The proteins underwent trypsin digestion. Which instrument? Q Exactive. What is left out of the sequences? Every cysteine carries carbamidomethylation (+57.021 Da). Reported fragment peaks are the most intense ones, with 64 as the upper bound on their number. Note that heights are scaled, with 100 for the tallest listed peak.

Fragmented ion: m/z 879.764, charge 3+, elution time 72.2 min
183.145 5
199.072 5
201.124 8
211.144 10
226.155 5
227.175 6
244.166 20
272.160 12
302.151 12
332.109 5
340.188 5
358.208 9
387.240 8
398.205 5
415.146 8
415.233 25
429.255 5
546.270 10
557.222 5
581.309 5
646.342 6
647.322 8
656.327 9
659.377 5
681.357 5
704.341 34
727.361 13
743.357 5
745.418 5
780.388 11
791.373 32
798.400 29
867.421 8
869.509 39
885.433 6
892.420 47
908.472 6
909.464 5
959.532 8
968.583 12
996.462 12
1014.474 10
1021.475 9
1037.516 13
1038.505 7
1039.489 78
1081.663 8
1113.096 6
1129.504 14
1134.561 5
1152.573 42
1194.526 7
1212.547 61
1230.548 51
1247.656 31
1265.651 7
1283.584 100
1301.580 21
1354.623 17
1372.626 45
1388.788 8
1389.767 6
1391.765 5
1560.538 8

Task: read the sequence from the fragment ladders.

Precursor record: m/z 879.764 | charge 3+ | neutral mass 2636.270 Da.

y ladder, read from the C-terminal end, beginning with water plus a proton (19.018):
y2 244.166: +225.148 = possibly K + P (order not shown)
y3 358.208: +114.042 = N
y4 415.233: +57.025 = G
y5 546.270: +131.037 = M
y6 647.322: +101.052 = T
y7 704.341: +57.019 = G
y8 791.373: +87.032 = S
y9 892.420: +101.047 = T
y10 1039.489: +147.069 = F
y11 1152.573: +113.084 = L/I
y12 1265.651: +113.078 = L/I
From the last y ion up to MH+: 1371.63 = an open gap

In the b series, reading runs from the N-terminus and begins at a proton (1.007):
b 656.327: +655.320 = an open gap
b 727.361: +71.034 = A
b 798.400: +71.039 = A
b 885.433: +87.033 = S
b 1014.474: +129.041 = E
b 1129.504: +115.030 = D
b 1230.548: +101.044 = T
b 1301.580: +71.032 = A
b 1372.626: +71.046 = A

That gives {655.320}AASEDTAALLFTSGTMGN{225.148}; these steps do not settle the rest. Mass does not tell L from I, so L stands for either.

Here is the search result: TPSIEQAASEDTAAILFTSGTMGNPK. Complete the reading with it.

655.320 = TPSIEQ (calculated 655.318)
225.148 = PK (calculated 225.148)
The whole peptide comes to 2636.264 Da, against 2636.270 measured.

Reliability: 0.95
Ions assigned:
1283.58	b13-H2O
1039.49	y10
1212.55	b12-H2O
1230.55	b12
892.42	y9
1372.63	b14
1152.57	y11
704.34	y7
791.37	y8
1247.66	y12-H2O
798.40	b8
415.23	y4
1301.58	b13
244.17	y2
1354.62	b14-H2O
1129.50	b11
727.36	b7
996.46	b10-H2O
780.39	b8-H2O
1014.47	b10
546.27	y5
656.33	b6
1021.48	y10-H2O
358.21	y3
867.42	b9-H2O
647.32	y6
201.12	int(SI)
1265.65	y12
227.18	int(IL)
885.43	b9
226.16	y2-H2O
1134.56	y11-H2O
398.21	y4-NH3
332.11	int(SED)
Another precursor seems to contribute: IPGFPIVLHGSSSVPIEYVQEIEK, 3+, precursor 880.15. Ions: b2 211.14, y5 646.34, y7 908.47, y8 1037.52, b14 1391.77